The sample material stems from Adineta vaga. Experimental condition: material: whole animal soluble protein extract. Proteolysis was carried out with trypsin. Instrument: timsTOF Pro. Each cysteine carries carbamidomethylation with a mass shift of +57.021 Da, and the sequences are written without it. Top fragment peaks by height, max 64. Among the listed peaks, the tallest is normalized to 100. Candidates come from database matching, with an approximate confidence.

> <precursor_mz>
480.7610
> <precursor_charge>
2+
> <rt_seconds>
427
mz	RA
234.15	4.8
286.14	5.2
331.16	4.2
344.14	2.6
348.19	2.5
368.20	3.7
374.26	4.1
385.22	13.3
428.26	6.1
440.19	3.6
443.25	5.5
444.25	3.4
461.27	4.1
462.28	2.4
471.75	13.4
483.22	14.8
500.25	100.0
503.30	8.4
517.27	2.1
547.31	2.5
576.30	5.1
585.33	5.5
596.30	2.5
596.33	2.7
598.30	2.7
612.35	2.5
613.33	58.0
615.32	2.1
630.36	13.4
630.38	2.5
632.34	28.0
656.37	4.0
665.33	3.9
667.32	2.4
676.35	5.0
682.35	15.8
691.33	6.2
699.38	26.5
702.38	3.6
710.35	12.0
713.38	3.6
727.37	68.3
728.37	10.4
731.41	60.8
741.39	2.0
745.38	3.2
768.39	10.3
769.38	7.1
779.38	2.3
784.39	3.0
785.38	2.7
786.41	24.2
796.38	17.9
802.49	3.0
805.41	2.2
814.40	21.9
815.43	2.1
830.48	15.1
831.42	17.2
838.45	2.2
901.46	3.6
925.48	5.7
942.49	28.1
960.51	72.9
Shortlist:
1. RLDDLNSK: 99%
PTMs: none
Molecular formula: C39H69N13O15
Calculated monoisotopic mass: 959.5036 Da
Error: +4.0 ppm
Backbone bonds with an ion: 6 of 7
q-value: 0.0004
Assigned peaks:
234.15: y(2)
348.19: y(3)
461.27: y(4)
576.30: y(5)
691.33: y(6)
385.22: b(3)
500.25: b(4)
613.33: b(5)
727.37: b(6)
814.40: b(7)
331.16: y(3)-17
444.25: y(4)-17
368.20: b(3)-17
483.22: b(4)-17
596.30: b(5)-17
710.35: b(6)-17
585.33: a(5)
699.38: a(6)
786.41: a(7)
471.75: parent-18^2
960.51: parent
344.14: internal LDD
Probable second peptide in the scan: MVVEEAKR, 2+, precursor 481.26. Ions: y(4) 503.30, y(5) 632.34, y(6) 731.41, y(7) 830.48